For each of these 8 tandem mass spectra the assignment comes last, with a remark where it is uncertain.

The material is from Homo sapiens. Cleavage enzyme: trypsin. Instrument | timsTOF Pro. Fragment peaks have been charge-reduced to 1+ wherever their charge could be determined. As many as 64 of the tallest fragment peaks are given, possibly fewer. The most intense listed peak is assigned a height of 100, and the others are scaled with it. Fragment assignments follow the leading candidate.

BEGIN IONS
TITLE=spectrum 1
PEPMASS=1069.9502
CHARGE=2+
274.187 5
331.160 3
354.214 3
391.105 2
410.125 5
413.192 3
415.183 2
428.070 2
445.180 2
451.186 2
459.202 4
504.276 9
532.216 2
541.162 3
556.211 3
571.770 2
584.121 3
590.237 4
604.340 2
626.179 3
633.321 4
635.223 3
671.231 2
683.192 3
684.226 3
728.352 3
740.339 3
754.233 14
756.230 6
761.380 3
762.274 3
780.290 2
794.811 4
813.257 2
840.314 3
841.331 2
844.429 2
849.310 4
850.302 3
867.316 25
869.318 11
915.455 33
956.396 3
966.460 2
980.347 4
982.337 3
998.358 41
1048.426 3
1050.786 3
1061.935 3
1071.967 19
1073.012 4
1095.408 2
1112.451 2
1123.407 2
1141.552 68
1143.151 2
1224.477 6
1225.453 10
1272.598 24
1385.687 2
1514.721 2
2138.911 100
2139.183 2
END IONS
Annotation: {"274.187": "y2 +VR", "504.276": "y4 +ET", "633.321": "y5 +E", "761.380": "y6 +Q", "915.455": "y8 +PG", "1141.552": "y10 +PE", "1272.598": "y11 +M", "1385.687": "y12 +I", "626.179": "b5", "683.192": "b6 +G", "754.233": "b7 +A", "867.316": "b8 +I", "998.358": "b9 +M", "1095.408": "b10 +P", "391.105": "b3-H2O", "849.310": "b8-H2O", "980.347": "b9-H2O", "2138.911": "precursor"}
Peptide call: C[+119.0041]SVC[+57.0215]GGAIMPEPGQEETVR
How sure: 85%
Error: -2.0 ppm
Share of listed intensity explained: 68%
Backbone bonds with an ion: 11 of 18
Organism: Homo sapiens
Order not fixed by the main ion series: C1-G5, P12-G13, E16-T17, V18-R19

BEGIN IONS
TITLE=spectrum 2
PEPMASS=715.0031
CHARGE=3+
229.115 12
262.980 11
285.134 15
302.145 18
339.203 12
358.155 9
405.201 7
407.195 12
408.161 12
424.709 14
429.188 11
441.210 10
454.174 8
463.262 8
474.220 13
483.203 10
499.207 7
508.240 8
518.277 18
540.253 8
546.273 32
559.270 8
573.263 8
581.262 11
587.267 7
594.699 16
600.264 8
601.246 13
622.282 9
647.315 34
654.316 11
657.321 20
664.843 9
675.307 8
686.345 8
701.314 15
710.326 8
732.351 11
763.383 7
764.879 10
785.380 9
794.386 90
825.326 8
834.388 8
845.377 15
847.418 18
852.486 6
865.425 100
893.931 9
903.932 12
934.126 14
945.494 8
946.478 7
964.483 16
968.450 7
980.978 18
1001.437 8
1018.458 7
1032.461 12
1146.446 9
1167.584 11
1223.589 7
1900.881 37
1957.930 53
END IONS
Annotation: {"546.273": "y4", "647.315": "y5 +T", "794.386": "y6 +F", "865.425": "y7 +A", "964.483": "y8 +V", "763.383": "y13(2+)", "1900.881": "y16 +PMF", "1957.930": "y17 +G", "1032.461": "b10", "847.418": "y7-H2O", "424.709": "y7-NH3(2+)", "946.478": "y8-H2O", "893.931": "y15-NH3(2+)", "454.174": "b5-NH3", "600.264": "b6-H2O", "601.246": "b6-NH3"}
Peptide call: GQGPMFLDADFVAFTN[+0.9840]HFK
How sure: 30%

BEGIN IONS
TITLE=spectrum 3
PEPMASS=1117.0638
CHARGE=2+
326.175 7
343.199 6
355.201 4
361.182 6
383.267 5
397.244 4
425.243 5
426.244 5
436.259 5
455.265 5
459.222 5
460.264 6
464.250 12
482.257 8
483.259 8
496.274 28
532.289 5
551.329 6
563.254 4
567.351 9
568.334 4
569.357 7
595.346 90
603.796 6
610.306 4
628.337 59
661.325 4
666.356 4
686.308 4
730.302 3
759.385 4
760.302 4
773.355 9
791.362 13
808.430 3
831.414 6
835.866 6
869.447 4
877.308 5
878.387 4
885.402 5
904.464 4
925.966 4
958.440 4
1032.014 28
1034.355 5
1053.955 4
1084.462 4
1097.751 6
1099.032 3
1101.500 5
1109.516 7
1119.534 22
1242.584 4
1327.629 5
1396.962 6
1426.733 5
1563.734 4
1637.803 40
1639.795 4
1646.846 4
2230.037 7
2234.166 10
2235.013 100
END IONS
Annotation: no ion series assigned
Peptide call: not identified

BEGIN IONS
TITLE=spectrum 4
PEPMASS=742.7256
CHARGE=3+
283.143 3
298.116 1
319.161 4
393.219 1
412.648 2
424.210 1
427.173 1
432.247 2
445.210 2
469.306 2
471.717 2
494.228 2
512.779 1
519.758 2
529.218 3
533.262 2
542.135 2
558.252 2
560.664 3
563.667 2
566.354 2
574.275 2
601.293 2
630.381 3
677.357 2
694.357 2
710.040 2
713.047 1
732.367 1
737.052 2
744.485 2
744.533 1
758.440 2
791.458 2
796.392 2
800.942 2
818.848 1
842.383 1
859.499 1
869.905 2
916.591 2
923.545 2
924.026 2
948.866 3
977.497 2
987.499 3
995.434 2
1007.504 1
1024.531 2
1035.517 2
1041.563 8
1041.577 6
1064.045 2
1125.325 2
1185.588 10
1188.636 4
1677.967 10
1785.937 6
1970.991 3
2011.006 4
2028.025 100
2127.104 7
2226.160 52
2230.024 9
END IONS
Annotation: {"319.161": "y3 +N[+0.9840]GK", "432.247": "y4 +L", "630.381": "y6 +VV", "758.440": "y7 +Q", "1041.577": "y9 +PW", "1188.636": "y10 +F", "1970.991": "y18", "2028.025": "y19 +G", "2127.104": "y20 +V", "1064.045": "y20(2+)", "519.758": "b11(2+)", "1185.588": "b12 +F", "1024.531": "y9-NH3", "512.779": "y9-NH3(2+)", "977.497": "y18-NH3(2+)", "2011.006": "y19-NH3", "737.052": "precursor-NH3(3+)", "2226.160": "precursor"}
Peptide call: VVGGEDAKPGQFPWQVVLN[+0.9840]GK
How sure: 80%

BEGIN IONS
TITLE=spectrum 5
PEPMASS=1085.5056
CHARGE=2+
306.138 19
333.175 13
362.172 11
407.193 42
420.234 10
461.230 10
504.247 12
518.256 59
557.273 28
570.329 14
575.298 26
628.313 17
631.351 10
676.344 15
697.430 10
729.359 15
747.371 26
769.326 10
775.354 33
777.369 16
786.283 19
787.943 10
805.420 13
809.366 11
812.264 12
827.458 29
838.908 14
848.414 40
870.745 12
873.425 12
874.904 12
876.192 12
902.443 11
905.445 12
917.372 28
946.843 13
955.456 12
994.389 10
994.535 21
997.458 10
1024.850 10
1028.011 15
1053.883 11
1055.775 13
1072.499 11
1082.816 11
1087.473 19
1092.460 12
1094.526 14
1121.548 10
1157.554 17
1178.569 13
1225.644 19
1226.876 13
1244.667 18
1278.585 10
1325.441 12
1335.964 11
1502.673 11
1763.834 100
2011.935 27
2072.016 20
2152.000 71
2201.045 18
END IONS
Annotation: {"333.175": "y3 +GEK", "461.230": "y4 +Q", "518.256": "y5 +G", "631.351": "y6 +L", "827.458": "y8 +PV", "1178.569": "y11 +S[+79.9663]PS", "1763.834": "y18", "2011.935": "y20 +FT", "407.193": "b4", "504.247": "b5 +P", "747.371": "b8 +ATA", "848.414": "b9 +T", "905.445": "b10 +G", "994.535": "y10-NH3", "873.425": "y18-H2O(2+)", "997.458": "y20-H2O(2+)", "557.273": "b6-H2O", "729.359": "b8-H2O"}
Peptide call: SAFTPATATGSS[+79.9663]PSPVLGQGEK
How sure: 50%
Lower-ranked matches: SAFTPATATGSSPS[+79.9663]PVLGQGEK (confidence 25%); SAFTPATATGS[+79.9663]SPSPVLGQGEK (confidence 20%)
Positional isomers that this scan does not fully resolve.
Organism: Homo sapiens

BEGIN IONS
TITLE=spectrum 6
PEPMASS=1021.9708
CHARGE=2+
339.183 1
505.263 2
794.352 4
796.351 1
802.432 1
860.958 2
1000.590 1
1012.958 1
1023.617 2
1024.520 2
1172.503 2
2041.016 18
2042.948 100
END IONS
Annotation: {"794.352": "y6", "796.351": "b14-NH3(2+)", "1012.958": "precursor-H2O(2+)", "2042.948": "precursor"}
Peptide call: IQLEHHISPGDFPDC[+57.0215]QK and a sodium ion in place of a proton (+21.982 Da), position not fixed by the fragments
How sure: 40%

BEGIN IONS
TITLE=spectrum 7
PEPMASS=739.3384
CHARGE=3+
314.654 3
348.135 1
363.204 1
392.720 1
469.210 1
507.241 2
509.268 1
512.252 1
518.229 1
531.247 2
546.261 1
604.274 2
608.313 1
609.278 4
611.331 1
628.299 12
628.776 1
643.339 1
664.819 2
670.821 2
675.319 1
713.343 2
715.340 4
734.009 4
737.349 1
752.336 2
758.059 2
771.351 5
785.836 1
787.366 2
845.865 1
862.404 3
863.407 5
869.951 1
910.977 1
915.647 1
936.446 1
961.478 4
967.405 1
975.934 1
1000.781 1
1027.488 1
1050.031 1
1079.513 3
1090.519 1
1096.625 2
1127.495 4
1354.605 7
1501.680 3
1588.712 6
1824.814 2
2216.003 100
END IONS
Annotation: {"531.247": "y5", "628.299": "y6 +P", "314.654": "y6(2+)", "715.340": "y7 +S", "862.404": "y8 +F", "961.478": "y9 +V", "1090.519": "y10 +E", "771.351": "y14(2+)", "675.319": "b6", "1354.605": "b12", "1501.680": "b13 +F", "1588.712": "b14 +S", "785.836": "b14-H2O(2+)", "2216.003": "precursor"}
Peptide call: YGGLHFSDQVEVFSPPGSDR with a sodium ion in place of a proton (+21.982 Da); the site is not settled
How sure: 40%

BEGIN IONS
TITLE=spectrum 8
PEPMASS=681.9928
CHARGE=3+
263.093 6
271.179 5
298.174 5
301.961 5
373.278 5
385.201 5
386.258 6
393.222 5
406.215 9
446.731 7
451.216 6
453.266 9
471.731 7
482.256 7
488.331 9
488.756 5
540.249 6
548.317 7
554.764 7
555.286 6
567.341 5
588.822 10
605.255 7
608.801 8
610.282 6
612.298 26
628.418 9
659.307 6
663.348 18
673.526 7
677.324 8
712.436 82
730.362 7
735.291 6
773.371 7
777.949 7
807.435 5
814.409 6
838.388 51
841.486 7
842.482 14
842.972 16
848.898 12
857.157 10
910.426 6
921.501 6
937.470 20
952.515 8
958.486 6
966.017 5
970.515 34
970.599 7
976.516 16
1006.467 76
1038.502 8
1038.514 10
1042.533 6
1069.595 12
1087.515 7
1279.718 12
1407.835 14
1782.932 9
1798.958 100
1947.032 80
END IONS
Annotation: {"548.317": "y4", "663.348": "y5 +D", "1006.467": "y8 +PDM", "612.298": "b5", "838.388": "b7 +PE", "937.470": "b8 +V", "1038.502": "b9 +T", "659.307": "y11-H2O(2+)", "773.371": "y13-H2O(2+)"}
Peptide call: PHVFMPEVTPDMDYLPR
How sure: 90%
Error: -1.4 ppm
Share of listed intensity explained: 24%
Backbone bonds with an ion: 6 of 16
Organism: Homo sapiens
Order not fixed by the main ion series: P1-M5, P6-E7, P10-M12, Y14-R17